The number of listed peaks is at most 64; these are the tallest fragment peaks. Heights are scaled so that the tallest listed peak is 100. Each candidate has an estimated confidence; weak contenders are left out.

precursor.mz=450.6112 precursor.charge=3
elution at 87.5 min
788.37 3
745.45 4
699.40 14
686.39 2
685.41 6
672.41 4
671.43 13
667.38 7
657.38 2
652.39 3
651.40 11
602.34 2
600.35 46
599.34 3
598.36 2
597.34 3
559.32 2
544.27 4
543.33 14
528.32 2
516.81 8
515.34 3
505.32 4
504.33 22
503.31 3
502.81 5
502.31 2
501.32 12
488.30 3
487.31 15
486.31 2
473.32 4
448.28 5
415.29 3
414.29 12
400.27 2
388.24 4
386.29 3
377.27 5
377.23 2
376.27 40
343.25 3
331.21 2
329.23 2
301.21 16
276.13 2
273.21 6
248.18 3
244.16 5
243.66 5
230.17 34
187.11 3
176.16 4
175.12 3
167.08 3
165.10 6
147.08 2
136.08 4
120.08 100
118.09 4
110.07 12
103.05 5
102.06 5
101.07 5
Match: (tmt)-ALEGVFQK(tmt) [0.99]
Chemical formula: C57[13C]8H106N12[15N]2O16
Theoretical neutral mass: 1348.8120 Da
Precursor error: -0.2 ppm
Bonds covered: 7 of 7
Measured neutral mass: 1348.812 Da
Residues the ladder does not order: none
Assignments:
- 376.27: y1
- 504.33: y2
- 651.40: y3
- 301.21: b1
- 414.29: b2
- 543.33: b3
- 600.35: b4
- 487.31: y2-NH3
- 244.16: y2-NH3^2
- 273.21: a1
- 386.29: a2
- 515.34: a3
- 276.13: internal-FQ
- 101.07: immonium Q
- 102.06: immonium E
- 120.08: immonium F
- 230.17: intact tag

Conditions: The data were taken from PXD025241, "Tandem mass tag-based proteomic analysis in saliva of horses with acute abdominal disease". The sample is from Equus caballus. Recorded for this sample: material: saliva; mixed conditions: acute abdominal disease and healthy horses with pooled internal standard. The sample was digested using trypsin. Instrument: Q Exactive Plus.